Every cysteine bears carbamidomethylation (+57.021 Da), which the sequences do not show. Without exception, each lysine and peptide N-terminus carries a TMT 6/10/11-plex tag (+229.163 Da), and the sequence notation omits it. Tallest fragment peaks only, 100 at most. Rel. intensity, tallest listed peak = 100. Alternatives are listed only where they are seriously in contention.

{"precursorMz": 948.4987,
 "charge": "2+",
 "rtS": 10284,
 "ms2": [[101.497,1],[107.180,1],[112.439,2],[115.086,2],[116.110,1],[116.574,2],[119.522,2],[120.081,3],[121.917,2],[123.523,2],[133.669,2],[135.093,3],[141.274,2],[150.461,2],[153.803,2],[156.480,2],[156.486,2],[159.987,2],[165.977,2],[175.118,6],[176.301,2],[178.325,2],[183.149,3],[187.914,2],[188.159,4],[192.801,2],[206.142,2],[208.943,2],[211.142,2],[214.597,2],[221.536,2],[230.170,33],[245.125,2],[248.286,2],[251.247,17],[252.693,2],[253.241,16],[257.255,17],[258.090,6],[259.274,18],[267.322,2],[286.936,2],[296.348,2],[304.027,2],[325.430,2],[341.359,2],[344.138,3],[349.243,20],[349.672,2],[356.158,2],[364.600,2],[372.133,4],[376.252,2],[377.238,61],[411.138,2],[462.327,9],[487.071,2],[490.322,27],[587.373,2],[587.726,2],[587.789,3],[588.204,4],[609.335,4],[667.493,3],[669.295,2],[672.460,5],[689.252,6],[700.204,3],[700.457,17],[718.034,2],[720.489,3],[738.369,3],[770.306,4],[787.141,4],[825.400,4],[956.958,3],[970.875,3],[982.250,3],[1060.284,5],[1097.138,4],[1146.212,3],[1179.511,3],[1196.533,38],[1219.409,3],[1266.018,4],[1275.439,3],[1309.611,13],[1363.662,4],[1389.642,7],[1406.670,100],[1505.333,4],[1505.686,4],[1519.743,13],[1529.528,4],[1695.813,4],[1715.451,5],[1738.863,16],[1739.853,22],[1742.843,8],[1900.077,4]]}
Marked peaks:
  120.081 F immonium
  175.118 y1
  183.149 internal-IP-CO
  211.142 internal-IP
  230.170 whole tag
  245.125 y2-NH3
  258.090 internal-PC
  349.243 a1
  372.133 internal-PCN
  377.238 b1
  462.327 a2
  490.322 b2
  587.373 b3
  588.204 internal-PCNSE
  609.335 y5
  669.295 internal-PLPCNS
  672.460 a4
  689.252 internal-PCNSET
  700.457 b4
  738.369 y6
  825.400 y7
  1179.511 y10-NH3
  1196.533 y10
  1309.611 y11
  1389.642 y12-NH3
  1406.670 y12
  1519.743 y13
Suggested sequence: FIPLPCNSETVFSR - 99%
Elemental formula: C83[13C]4H135N20[15N]O24S
Explained intensity: 59%
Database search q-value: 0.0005
Source protein: dihydropyrimidinase (MGAL_10B083983, A0A8B6H9E3)
Protein's organism: Mytilus galloprovincialis

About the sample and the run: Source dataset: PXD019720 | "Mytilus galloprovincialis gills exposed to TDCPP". Derived from Mytilus galloprovincialis. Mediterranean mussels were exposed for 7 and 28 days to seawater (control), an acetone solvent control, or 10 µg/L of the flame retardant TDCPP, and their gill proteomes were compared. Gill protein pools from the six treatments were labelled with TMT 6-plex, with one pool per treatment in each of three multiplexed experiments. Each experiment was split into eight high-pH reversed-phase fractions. Recorded for this sample: run type: fraction series; material: gills; mixed conditions: control, solvent control (acetone) and TDCPP 10 µg/L at 7 and 28 days; extract: high pH reversed-phase peptide fraction; fraction: fraction 8. Cleaved with trypsin. MS instrument: LTQ Orbitrap Elite.